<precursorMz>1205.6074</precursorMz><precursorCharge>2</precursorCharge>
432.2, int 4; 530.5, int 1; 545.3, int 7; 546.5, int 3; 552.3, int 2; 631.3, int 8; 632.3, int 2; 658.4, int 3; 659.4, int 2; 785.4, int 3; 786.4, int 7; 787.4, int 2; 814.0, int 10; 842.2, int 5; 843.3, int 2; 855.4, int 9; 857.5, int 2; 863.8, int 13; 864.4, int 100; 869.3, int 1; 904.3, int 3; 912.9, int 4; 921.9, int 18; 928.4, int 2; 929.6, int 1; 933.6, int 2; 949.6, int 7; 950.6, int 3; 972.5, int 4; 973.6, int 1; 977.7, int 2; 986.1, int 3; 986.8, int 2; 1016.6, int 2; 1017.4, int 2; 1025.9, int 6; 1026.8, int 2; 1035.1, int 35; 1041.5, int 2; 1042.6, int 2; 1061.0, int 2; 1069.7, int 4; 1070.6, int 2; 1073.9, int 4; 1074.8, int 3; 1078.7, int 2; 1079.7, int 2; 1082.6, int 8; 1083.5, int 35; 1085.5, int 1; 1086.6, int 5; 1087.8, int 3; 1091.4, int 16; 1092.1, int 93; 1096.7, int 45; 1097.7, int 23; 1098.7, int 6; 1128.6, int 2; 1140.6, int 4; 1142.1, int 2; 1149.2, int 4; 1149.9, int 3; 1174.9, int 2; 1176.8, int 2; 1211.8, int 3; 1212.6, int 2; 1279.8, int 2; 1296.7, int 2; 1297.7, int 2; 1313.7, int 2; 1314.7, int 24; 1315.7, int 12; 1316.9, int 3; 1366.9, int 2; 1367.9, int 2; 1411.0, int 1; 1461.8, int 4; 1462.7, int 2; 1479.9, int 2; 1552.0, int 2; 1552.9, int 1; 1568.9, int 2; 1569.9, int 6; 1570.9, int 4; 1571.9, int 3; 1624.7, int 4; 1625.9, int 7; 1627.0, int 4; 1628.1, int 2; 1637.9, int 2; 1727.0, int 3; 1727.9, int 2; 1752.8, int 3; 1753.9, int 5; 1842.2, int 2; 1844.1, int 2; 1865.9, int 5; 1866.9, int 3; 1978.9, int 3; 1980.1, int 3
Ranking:
1) (ac)-ADNPEDTGK(tmt)DFYQILGISR, probability 0.99
Modified residues: acetylation on the N-terminus and a TMT 6/10/11-plex tag on K9
Molecular formula: C103[13C]4H165N26[15N]O36
Mass error: -0.5 ppm
Bonds covered: 14 of 18
Protein match: J domain-containing protein (PCAL00307_LOCUS2298, A0A7S3ZLC2)
Position in protein: 2-20
Species: Pelagomonas calceolata
Precursor neutral mass: 2409.200 Da
Order not shown by the fragments: N3-P4, G16-R19
Peak assignments:
m/z 432.2: y4
m/z 545.3: y5
m/z 658.4: y6
m/z 786.4: y7
m/z 949.6: y8
m/z 1096.7: y9
m/z 1211.8: y10
m/z 1568.9: y11
m/z 1625.9: y12
m/z 1727.0: y13
m/z 864.4: y13++
m/z 921.9: y14++
m/z 986.1: y15++
m/z 1091.4: y17++
m/z 1149.2: y18++
m/z 785.4: b7
m/z 842.2: b8
m/z 1314.7: b10
m/z 1461.8: b11
m/z 1624.7: b12
m/z 1752.8: b13
m/z 1865.9: b14
m/z 1978.9: b15
m/z 1079.7: y9-NH3
m/z 855.4: y13-H2O++ or y13-NH3++
m/z 546.5: y5 iso1
m/z 787.4: y7 iso1
m/z 843.3: b8 iso1
m/z 950.6: y8 iso1
m/z 1097.7: y9 iso1
m/z 1212.6: y10 iso1
m/z 1315.7: b10 iso1
m/z 1462.7: b11 iso1
m/z 1627.0: y12 iso1
m/z 1727.9: y13 iso1
m/z 1866.9: b14 iso1
m/z 1980.1: b15 iso1

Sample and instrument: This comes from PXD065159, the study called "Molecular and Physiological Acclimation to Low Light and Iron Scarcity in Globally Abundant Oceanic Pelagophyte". The sample material stems from Pelagomonas calceolata. Experimental condition: strain: CCMP1756; material: cells; medium: Aquil synthetic seawater; mixed conditions: iron replete, deplete and resupply at high and low light, day and night, plus pooled reference; fraction: 9. Protease used: trypsin. MS/MS on LTQ Orbitrap Velos, fragmentation by CID. Low-resolution MS/MS; allow 0.5 m/z on fragment masses.